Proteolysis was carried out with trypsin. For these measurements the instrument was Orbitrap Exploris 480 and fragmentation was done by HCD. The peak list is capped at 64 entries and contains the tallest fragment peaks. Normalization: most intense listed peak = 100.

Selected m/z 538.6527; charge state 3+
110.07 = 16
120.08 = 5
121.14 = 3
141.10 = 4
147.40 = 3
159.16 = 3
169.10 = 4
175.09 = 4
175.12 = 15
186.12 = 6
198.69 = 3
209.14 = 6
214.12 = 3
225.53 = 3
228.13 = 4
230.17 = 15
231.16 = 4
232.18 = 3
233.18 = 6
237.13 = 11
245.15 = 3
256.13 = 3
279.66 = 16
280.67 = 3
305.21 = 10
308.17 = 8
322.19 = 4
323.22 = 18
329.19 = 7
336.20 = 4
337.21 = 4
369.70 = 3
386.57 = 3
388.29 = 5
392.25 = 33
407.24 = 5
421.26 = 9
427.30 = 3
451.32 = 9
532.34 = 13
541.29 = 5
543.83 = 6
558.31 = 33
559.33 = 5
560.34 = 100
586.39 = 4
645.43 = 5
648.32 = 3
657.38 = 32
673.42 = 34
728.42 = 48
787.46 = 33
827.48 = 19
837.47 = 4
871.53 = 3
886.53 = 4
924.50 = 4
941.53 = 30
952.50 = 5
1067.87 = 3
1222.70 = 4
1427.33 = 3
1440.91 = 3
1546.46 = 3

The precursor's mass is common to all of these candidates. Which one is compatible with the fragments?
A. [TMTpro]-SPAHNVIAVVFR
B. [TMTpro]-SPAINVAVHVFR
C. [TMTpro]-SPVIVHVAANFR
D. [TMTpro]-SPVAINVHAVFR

Best fit: B
The number of matched b and y ions is 6 for A, 16 for B, 4 for C and 7 for D.

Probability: 99%
Ion assignments: 175.12 [y(1)], 322.19 [y(2)], 421.26 [y(3)], 558.31 [y(4)], 279.66 [y(4)^2], 657.38 [y(5)], 329.19 [y(5)^2], 728.42 [y(6)], 827.48 [y(7)], 941.53 [y(8)], 1222.70 [y(11)], 392.25 [b(1)], 560.34 [b(3)], 673.42 [b(4)], 787.46 [b(5)], 886.53 [b(6)], 541.29 [y(4)-NH3], 924.50 [y(8)-NH3], 532.34 [a(3)], 645.43 [a(4)], 141.10 [int PA-CO], 169.10 [int PA], 186.12 [int NV-CO], 209.14 [int VH-CO], 214.12 [int NV], 228.13 [int IN], 237.13 [int VH], 308.17 [int AVH], 336.20 [int VHV], 407.24 [int VAVH], 110.07 [imm H], 120.08 [imm F], 305.21 [cleaved tag]